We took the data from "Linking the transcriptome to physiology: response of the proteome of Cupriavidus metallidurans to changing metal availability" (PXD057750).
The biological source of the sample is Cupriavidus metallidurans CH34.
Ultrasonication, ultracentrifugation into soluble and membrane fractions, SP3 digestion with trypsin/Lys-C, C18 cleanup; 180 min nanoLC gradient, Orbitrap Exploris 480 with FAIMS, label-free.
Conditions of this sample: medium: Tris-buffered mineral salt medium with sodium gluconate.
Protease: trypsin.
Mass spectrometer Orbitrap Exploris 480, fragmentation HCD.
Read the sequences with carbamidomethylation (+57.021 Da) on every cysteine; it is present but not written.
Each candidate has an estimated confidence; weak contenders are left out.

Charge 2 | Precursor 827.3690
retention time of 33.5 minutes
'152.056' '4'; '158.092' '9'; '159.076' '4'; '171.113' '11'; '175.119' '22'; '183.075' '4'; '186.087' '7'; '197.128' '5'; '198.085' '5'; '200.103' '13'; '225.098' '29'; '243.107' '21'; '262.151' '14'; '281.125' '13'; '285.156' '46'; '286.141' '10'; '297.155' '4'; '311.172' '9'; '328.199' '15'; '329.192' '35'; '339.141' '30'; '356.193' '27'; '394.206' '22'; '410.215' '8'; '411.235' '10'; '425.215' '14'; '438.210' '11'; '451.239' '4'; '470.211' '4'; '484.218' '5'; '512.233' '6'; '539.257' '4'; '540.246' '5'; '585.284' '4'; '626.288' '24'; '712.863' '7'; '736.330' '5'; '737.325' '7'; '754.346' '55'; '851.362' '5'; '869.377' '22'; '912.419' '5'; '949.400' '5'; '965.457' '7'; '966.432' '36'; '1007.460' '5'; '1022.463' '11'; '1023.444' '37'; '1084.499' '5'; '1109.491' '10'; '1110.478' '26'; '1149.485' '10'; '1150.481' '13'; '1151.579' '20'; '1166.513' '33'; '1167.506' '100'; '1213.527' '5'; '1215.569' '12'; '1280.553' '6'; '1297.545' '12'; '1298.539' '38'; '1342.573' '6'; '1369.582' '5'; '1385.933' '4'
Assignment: LGNAMGSGPN(deam)QSNYSR
How sure: high
PTMs: deamidation on N10
Error: +1.3 ppm
Intensity explained: 61%
Bonds covered: 14 of 15
From protein: Aldo/keto oxidoreductase, NADP-binding (mocA, Q1LAP0)
Species: Cupriavidus metallidurans
Neutral mass: 1652.723 Da
Matched peaks: 158.092 [y(1)-NH3], 171.113 [b(2)], 175.119 [y(1)], 186.087 [internal-NA], 243.107 [internal-GNA], 262.151 [y(2)], 285.156 [b(3)], 328.199 [a(4)], 356.193 [b(4)], 425.215 [y(3)], 470.211 [b(5)-NH3], 512.233 [y(9)++], 539.257 [y(4)], 626.288 [y(5)], 736.330 [y(6)-H2O], 737.325 [y(6)-NH3], 754.346 [y(6)], 851.362 [y(7)-H2O], 869.377 [y(7)], 949.400 [y(8)-NH3], 966.432 [y(8)], 1023.444 [y(9)], 1110.478 [y(10)], 1149.485 [y(11)-H2O], 1150.481 [y(11)-NH3], 1167.506 [y(11)], 1298.539 [y(12)], 1369.582 [y(13)]